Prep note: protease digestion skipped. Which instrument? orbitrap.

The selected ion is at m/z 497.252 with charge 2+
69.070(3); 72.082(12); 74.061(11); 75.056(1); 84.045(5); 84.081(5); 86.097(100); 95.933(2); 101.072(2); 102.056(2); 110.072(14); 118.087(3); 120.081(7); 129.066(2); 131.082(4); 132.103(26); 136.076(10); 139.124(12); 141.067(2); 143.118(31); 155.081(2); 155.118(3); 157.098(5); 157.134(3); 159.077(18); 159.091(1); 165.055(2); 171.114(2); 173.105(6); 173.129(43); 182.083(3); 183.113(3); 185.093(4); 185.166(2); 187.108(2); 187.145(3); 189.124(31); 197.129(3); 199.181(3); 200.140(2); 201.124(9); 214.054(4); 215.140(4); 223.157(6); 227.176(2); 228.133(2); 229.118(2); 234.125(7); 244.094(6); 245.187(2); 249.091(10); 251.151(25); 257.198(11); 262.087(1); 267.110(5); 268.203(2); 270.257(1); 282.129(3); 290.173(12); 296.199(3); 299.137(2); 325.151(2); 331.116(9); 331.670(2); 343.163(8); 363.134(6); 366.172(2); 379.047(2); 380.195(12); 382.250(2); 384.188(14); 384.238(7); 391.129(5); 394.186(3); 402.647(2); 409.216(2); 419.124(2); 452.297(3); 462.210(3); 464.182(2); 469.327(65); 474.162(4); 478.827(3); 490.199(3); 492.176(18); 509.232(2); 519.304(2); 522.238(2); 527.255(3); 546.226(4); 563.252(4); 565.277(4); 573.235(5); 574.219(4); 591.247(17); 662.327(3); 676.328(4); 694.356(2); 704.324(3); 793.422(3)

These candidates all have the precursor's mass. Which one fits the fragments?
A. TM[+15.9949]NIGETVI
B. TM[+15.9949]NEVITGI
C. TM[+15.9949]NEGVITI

The answer is B, TM[+15.9949]NEVITGI. Matched b and y ions stand at 3 for A, 8 for B and 4 for C.

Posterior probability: 0.99
Peak annotations: 132.103: y1, 189.124: y2, 290.173: y3, 249.091: b2, 363.134: b3, 492.176: b4, 591.247: b5, 704.324: b6, 171.114: y2-H2O, 185.093: b2-CH4SO, 299.137: b3-CH4SO, 474.162: b4-H2O, 573.235: b5-H2O, 574.219: b5-NH3, 74.061: a1, 464.182: a4, 563.252: a5, 325.151: internal-NEV-H2O, 343.163: internal-NEV, 391.129: internal-M[+15.9949]NE, 490.199: internal-M[+15.9949]NEV, 72.082: immonium V, 84.045: immonium E-H2O, 86.097: immonium L/I, 102.056: immonium E